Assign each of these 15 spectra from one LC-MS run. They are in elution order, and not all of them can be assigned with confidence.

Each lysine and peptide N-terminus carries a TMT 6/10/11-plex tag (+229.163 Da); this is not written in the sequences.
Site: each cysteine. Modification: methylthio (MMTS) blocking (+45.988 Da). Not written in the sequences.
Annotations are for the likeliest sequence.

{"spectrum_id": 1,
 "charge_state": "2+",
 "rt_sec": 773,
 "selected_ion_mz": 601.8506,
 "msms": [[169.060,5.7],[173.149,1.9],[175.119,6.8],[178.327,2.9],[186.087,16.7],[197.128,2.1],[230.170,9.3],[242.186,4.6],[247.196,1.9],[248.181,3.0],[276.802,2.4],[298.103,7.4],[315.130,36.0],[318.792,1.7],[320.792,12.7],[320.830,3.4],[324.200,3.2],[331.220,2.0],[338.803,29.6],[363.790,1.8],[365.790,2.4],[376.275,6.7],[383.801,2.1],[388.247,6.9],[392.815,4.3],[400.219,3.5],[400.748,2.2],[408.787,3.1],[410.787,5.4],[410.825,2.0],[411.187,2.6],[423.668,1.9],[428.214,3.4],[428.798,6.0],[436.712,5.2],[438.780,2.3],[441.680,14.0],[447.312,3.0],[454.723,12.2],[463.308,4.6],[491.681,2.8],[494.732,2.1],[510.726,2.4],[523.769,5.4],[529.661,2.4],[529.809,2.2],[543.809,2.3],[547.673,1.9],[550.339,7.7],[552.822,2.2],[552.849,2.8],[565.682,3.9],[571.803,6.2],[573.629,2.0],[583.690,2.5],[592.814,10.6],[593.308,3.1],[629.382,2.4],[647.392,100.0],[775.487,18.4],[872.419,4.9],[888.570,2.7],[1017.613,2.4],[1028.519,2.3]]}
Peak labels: 230.17 whole tag; 331.22 b1; 376.28 y1; 463.31 y2; 550.34 y3
Hits:
1. TGQHSSK: 75%
2. something unlisted: 25%

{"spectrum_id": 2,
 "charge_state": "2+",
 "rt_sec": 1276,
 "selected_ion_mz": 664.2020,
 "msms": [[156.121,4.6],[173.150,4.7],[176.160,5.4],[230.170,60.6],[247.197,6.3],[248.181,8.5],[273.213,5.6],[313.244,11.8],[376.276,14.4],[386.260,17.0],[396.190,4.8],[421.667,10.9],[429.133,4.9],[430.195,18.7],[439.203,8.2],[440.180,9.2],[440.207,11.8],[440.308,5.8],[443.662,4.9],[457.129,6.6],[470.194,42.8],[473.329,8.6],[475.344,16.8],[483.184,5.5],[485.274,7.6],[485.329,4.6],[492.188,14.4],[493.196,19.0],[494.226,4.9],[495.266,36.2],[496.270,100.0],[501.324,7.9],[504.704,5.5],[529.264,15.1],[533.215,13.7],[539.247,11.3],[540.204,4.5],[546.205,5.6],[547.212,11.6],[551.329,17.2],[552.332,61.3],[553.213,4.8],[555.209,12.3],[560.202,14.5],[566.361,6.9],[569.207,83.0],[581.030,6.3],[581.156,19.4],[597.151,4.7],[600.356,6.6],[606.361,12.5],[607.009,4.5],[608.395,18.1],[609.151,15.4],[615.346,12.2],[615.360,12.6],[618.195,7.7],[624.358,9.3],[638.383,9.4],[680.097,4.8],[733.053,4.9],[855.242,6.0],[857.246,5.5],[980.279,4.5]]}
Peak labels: nothing assigned
Hits: unknown

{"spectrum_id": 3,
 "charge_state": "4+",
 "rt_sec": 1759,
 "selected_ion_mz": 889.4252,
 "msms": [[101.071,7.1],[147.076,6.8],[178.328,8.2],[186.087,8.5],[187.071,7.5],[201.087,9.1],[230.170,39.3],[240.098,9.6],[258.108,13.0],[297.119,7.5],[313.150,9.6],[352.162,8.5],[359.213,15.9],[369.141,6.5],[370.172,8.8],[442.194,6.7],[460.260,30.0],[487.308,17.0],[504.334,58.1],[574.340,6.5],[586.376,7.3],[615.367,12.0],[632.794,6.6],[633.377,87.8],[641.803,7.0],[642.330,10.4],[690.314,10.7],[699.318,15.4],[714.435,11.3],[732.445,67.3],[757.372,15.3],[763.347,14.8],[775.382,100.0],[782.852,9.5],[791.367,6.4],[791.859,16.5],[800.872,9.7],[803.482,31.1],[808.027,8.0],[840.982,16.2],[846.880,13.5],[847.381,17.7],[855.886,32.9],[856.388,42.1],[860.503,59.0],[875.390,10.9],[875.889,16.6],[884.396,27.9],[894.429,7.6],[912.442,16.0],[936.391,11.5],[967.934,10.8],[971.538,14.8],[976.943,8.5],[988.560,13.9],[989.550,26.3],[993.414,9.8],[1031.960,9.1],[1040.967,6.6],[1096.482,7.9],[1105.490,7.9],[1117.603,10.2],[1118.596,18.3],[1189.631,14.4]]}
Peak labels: nothing assigned
Hits: no reliable match

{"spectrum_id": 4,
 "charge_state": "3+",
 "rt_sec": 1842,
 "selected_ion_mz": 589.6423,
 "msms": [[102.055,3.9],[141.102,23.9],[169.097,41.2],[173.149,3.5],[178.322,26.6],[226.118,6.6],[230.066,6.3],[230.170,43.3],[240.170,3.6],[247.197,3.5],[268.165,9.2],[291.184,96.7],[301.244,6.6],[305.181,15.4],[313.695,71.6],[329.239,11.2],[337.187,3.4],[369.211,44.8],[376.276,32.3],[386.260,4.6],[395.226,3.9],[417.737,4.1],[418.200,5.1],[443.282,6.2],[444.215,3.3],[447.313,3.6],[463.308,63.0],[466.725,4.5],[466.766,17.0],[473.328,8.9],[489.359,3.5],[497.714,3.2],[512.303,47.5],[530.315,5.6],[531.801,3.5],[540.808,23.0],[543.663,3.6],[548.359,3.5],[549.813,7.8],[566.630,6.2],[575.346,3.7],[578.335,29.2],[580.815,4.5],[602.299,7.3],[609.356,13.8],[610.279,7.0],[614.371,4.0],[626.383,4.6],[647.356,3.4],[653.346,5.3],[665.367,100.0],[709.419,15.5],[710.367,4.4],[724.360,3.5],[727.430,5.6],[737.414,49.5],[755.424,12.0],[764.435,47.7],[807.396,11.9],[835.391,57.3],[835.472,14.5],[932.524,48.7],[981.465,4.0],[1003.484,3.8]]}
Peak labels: nothing assigned
Hits: unidentified

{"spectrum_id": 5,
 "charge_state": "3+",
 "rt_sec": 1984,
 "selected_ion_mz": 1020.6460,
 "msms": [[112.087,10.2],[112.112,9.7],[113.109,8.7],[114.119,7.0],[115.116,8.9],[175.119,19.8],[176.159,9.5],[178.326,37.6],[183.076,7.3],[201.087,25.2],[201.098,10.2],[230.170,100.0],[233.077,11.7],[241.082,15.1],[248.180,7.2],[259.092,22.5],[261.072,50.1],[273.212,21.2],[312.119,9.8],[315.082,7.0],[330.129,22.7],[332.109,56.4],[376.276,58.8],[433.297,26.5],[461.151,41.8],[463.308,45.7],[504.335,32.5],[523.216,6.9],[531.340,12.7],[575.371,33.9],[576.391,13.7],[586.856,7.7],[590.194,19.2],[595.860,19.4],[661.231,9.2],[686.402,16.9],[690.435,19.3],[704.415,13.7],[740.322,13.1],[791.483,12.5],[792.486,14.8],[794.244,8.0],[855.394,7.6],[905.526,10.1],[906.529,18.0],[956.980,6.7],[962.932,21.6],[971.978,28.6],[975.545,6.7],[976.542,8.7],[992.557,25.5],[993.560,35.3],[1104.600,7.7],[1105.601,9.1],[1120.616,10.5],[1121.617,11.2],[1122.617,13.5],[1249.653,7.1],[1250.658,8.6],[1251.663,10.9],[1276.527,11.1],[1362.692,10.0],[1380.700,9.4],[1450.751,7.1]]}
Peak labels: nothing assigned
Hits: none found

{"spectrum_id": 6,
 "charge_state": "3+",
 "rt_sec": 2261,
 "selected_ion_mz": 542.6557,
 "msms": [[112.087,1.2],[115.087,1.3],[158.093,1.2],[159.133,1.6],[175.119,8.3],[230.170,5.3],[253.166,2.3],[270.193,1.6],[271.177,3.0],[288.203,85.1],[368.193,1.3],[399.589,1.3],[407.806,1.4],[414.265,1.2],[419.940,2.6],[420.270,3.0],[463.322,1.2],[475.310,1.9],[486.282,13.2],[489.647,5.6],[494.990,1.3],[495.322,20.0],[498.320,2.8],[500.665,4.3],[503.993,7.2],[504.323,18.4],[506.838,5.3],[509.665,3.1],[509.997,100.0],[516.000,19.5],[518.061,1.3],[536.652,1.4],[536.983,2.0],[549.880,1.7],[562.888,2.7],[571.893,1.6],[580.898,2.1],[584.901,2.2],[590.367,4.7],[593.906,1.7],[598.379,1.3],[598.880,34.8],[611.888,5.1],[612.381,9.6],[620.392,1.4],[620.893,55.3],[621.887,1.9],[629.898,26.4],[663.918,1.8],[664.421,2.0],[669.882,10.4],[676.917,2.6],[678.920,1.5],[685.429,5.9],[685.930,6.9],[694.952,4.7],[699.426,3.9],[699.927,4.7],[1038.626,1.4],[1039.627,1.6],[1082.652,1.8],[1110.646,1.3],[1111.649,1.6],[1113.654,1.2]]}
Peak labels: 112.09 Imm-R-17; 158.09 y1-17; 175.12 y1; 230.17 whole tag; 270.19 y2-18; 271.18 y2-17; 288.20 y2; 463.32 b4-98(2+); 506.84 b5-98(2+); 510.00 p-98(3+); 536.65 p-18(3+); 536.98 p-17(3+); 620.89 b7-98(2+); 669.88 b7(2+); 1082.65 a5; 1110.65 b5; 1111.65 b5 isotope
Hits:
1. VRKT[Phospho]SLDLR: 35%
2. VRKTS[Phospho]LDLR: 5%
3. something unlisted: 60%
The peaks do not settle the modification site.

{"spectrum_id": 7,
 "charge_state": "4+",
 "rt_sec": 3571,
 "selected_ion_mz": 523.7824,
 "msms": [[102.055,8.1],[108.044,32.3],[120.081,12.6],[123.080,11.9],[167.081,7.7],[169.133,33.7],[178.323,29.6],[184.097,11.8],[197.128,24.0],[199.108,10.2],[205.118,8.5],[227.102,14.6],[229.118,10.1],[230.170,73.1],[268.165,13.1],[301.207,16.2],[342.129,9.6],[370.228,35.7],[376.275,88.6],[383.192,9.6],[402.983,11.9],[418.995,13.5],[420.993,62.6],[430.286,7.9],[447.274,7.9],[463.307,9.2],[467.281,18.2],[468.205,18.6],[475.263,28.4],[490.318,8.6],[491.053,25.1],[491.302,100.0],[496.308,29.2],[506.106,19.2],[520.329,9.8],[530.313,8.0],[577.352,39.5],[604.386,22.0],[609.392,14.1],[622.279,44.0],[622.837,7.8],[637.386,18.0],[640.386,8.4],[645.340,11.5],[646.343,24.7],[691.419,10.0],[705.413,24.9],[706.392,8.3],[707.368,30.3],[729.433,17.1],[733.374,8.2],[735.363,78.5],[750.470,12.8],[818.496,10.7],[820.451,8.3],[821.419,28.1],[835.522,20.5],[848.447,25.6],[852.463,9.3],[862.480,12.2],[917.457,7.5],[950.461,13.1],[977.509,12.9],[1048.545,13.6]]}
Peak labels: nothing assigned
Hits: unassigned

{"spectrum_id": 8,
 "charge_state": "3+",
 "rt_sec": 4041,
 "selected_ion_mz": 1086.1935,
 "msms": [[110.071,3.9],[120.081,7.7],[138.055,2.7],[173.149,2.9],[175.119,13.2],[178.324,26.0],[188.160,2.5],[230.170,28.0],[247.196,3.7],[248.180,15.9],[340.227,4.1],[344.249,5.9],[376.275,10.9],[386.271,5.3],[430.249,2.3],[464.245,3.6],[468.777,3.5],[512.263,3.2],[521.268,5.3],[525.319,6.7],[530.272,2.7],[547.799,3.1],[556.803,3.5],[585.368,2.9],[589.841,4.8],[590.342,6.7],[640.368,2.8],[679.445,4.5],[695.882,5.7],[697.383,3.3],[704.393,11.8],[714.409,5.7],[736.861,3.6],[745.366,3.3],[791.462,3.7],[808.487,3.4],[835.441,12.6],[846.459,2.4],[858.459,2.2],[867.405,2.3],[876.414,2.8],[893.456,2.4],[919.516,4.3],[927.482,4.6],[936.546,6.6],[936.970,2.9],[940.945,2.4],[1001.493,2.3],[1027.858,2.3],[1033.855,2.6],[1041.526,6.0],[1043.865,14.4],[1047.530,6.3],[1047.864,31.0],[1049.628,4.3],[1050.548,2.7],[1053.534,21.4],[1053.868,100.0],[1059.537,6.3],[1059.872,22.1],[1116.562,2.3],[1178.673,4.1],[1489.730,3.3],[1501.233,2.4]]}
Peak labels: nothing assigned
Hits: no confident match

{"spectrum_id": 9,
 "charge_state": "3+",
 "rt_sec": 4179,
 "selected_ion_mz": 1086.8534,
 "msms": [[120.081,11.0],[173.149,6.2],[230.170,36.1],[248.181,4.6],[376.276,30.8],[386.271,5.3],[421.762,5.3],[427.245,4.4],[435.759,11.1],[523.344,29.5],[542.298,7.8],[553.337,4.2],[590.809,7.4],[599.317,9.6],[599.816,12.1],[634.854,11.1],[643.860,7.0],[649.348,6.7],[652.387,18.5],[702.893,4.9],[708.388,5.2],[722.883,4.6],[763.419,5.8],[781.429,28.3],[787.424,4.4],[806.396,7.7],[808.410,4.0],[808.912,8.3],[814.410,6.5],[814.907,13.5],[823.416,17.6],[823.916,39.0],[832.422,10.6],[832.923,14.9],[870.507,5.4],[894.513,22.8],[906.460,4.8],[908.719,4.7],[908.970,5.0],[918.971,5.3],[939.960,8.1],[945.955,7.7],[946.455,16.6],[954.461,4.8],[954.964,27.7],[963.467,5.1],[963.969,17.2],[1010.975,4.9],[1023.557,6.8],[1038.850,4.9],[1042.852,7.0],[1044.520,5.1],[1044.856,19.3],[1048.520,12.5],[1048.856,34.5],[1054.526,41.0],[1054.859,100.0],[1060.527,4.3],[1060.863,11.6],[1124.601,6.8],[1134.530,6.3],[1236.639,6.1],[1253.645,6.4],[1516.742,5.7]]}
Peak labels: nothing assigned
Hits: no confident match

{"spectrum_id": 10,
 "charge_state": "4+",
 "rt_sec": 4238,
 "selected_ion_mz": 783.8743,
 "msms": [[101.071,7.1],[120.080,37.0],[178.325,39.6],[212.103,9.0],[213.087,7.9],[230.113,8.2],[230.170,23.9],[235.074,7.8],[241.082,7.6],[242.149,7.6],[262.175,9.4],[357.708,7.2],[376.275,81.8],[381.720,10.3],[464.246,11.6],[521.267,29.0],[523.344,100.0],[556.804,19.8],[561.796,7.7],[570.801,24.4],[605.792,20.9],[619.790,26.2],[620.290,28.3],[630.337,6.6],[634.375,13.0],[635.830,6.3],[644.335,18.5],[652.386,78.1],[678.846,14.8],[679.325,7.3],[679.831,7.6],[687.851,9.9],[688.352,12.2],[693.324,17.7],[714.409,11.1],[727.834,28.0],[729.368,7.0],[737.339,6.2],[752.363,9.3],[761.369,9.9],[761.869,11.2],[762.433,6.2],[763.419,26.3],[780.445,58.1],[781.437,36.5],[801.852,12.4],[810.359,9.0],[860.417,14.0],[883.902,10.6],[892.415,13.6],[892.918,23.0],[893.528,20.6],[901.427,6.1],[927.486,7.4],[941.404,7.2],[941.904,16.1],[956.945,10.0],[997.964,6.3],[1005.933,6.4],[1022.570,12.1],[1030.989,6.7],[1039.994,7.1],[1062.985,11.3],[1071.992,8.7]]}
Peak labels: nothing assigned
Hits: not identified

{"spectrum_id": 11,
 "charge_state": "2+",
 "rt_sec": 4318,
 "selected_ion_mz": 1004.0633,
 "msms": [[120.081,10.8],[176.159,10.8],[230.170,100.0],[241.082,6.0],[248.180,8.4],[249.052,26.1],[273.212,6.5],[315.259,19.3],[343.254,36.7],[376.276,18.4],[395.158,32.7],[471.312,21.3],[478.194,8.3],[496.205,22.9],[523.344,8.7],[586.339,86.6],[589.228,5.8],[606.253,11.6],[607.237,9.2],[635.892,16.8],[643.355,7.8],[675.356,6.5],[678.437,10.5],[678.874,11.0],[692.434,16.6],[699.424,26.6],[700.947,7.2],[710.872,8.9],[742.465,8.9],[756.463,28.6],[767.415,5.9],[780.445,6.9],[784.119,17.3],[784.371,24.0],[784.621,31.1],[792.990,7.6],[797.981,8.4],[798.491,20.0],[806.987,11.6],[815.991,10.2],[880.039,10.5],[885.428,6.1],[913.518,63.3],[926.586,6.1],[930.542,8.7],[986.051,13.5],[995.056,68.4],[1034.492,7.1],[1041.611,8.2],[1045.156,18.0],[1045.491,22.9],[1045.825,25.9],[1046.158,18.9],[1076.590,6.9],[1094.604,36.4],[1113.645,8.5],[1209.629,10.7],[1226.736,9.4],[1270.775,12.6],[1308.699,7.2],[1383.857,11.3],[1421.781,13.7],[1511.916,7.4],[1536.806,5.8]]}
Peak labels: 230.17 whole tag; 315.26 a1; 343.25 b1; 471.31 b2; 586.34 b3; 643.36 b4; 913.52 y9; 995.06 p-18(2+); 1076.59 b8-18; 1094.60 b8; 1421.78 y14; 1536.81 y15
Hits:
1. LQDGPPRTALASPTPTR: 30%
2. something unlisted: 70%

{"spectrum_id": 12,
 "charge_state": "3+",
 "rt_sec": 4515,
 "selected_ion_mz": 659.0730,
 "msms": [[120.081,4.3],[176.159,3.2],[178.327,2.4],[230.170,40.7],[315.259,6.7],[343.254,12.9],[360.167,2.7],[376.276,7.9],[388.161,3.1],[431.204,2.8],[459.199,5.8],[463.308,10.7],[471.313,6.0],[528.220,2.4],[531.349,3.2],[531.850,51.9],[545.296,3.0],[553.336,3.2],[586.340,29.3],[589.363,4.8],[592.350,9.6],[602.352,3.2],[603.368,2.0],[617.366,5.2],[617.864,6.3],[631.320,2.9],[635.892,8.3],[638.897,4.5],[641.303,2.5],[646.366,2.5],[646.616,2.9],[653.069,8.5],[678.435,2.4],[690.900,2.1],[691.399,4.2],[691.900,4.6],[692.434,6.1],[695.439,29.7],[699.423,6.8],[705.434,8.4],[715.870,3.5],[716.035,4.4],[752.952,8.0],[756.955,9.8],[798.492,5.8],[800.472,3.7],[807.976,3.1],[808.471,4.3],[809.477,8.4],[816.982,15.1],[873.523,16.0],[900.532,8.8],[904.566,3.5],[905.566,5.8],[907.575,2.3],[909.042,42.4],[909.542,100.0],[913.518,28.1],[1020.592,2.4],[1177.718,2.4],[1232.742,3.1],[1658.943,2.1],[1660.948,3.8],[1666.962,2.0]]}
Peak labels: 230.17 whole tag; 315.26 a1; 343.25 b1; 376.28 y1; 471.31 b2; 531.85 y5(2+); 592.35 y3; 635.89 b7(2+); 653.07 p-18(3+); 692.43 b8(2+); 705.43 y4; 752.95 y9(2+); 800.47 b10(2+); 807.98 y10-18(2+); 808.47 y10-17(2+); 816.98 y10(2+); 913.52 b6
Hits:
1. LQEELAKLSEK: 70%
2. LQEELAKLESK: 5%
3. something unlisted: 25%
These differ by one swap of neighbours.

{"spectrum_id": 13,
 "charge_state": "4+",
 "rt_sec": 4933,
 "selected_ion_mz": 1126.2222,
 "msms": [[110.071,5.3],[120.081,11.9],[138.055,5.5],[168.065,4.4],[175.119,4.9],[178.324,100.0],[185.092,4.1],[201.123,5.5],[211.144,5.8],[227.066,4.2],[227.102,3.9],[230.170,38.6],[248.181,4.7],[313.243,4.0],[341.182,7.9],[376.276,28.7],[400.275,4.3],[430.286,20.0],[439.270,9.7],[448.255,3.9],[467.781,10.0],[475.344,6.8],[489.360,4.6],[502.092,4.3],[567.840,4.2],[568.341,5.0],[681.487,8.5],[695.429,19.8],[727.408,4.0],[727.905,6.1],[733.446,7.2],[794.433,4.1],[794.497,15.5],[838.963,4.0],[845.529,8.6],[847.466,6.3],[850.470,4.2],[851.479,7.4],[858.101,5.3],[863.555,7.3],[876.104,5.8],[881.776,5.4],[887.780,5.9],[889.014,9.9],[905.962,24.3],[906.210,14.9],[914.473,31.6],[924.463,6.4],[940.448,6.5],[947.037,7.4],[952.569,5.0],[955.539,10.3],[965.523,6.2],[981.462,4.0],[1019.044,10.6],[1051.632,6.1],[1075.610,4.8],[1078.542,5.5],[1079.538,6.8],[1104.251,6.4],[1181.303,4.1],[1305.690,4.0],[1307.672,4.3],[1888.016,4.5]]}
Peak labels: nothing assigned
Hits: unknown

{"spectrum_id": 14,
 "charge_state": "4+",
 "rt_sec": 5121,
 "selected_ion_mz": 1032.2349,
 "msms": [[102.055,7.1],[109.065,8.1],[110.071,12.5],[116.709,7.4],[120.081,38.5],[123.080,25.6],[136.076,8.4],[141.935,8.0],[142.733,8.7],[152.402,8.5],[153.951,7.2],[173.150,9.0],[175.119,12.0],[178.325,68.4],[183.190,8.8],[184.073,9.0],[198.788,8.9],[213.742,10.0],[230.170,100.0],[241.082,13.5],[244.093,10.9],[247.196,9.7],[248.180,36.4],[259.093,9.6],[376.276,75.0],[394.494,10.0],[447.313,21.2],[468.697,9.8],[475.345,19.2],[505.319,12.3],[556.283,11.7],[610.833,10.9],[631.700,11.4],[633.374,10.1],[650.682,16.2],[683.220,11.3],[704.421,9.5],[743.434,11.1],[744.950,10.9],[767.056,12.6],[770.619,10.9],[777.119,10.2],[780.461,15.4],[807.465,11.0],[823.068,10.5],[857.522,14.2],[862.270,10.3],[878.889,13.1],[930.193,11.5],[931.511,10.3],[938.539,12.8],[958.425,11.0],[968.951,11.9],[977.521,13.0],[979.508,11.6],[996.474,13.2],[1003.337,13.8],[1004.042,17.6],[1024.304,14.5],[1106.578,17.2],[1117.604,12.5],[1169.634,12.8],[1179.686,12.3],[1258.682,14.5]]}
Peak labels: nothing assigned
Hits: not identified

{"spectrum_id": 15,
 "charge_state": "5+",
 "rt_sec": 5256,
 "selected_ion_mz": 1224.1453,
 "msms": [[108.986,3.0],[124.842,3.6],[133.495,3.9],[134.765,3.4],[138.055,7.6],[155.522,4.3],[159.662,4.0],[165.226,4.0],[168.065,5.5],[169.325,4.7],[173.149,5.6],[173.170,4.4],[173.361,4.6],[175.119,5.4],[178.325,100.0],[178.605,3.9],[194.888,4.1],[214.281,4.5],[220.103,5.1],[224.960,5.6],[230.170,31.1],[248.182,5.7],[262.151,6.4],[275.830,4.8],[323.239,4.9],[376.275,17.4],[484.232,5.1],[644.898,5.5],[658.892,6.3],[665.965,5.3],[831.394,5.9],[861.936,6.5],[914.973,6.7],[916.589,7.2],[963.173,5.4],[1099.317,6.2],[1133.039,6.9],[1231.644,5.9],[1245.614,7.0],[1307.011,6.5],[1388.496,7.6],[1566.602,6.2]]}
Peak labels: nothing assigned
Hits: not identified

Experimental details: Taxonomy: Mus musculus. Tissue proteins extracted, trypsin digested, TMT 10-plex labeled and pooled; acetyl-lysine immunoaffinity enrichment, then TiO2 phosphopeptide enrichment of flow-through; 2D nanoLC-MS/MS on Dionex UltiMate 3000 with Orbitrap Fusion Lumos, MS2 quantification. Proteins were digested with trypsin. Measurements were performed with Orbitrap Fusion Lumos as the instrument.